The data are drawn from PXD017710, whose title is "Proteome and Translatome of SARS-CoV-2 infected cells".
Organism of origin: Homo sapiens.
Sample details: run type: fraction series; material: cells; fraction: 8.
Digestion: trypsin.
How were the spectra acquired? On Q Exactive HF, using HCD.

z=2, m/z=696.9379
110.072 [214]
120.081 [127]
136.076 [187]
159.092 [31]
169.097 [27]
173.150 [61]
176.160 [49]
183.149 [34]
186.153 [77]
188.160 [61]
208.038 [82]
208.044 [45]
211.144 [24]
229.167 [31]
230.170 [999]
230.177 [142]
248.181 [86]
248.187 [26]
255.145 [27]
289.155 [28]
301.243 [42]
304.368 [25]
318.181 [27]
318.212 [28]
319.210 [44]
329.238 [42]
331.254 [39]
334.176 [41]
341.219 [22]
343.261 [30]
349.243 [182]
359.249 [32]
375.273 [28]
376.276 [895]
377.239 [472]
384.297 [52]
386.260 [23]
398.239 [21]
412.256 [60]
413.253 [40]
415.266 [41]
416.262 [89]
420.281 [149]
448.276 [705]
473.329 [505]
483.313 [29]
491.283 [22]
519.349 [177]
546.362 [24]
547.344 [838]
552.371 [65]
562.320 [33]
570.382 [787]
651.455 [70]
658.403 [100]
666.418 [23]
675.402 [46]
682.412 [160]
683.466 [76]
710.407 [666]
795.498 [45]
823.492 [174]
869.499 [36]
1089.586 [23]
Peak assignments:
y1+ 376.276
y2+ 473.329
y3+ 570.382
y4+ 683.466
b1+ 377.239
b2+ 448.276
b3+ 547.344
b4+ 710.407
b5+ 823.492
y1-NH3+ 359.249
y3-H2O+ 552.371
a1+ 349.243
a2+ 420.281
a3+ 519.349
a4+ 682.412
a5+ 795.498
LP-CO internal 183.149
LP internal 211.144
AVY internal 334.176
imm F 120.081
imm Y 136.076
cleaved tag 230.170
Candidates: {"[+229.1629]-FAVYLPPK[+229.1629]": "99%"}
Molecular formula: C64[13C]8H111N11[15N]2O14
Monoisotopic mass: 1391.8583 Da
Explained intensity: 78%
Bonds covered: 7 of 7
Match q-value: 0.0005
Species: Homo sapiens
Order not fixed by the main ion series: none